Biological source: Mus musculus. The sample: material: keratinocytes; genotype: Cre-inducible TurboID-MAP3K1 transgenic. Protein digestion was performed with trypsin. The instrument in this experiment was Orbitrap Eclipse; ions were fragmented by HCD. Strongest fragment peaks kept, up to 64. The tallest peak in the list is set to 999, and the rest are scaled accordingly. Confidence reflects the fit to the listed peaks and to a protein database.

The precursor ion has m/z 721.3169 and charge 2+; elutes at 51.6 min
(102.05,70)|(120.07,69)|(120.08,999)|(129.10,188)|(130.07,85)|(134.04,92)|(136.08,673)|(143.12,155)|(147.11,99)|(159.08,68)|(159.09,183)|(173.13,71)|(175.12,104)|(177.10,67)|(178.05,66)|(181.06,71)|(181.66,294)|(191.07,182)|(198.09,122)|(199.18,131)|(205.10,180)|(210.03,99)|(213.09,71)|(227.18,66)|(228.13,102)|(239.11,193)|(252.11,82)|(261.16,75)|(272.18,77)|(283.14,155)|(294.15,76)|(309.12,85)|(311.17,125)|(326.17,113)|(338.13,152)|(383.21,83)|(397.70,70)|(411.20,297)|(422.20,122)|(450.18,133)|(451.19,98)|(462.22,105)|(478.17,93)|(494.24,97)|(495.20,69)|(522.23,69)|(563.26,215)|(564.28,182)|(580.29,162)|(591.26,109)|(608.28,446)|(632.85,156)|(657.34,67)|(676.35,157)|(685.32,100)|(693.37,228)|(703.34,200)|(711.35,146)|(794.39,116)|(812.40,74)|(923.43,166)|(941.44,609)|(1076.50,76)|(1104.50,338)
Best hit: THPDIFTEYFGD 99%
Modifications: none
Chemical formula: C67H88N14O22
Theoretical neutral mass: 1440.6198 Da
Precursor mass error: -0.4 ppm
Share of listed intensity explained: 47%
Cleavages seen: 8 of 11
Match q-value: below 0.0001
Neutral mass: 1440.619 Da
Order not fixed by the main ion series: T1-H2, P3-D4, T7-E8
Marked peaks: 102.05 is imm(E); 120.08 is imm(F); 134.04 is y1; 136.08 is imm(Y); 177.10 is int. FG-CO; 191.07 is y2; 205.10 is int. FG; 213.09 is int. PD; 239.11 is b2; 261.16 is int. IF; 326.17 is int. PDI; 338.13 is y3; 397.70 is b7-H2O²⁺; 451.19 is b4; 462.22 is b8-H2O²⁺; 564.28 is b5; 711.35 is b6; 794.39 is b7-H2O; 923.43 is b8-H2O; 941.44 is b8; 1076.50 is a9; 1104.50 is b9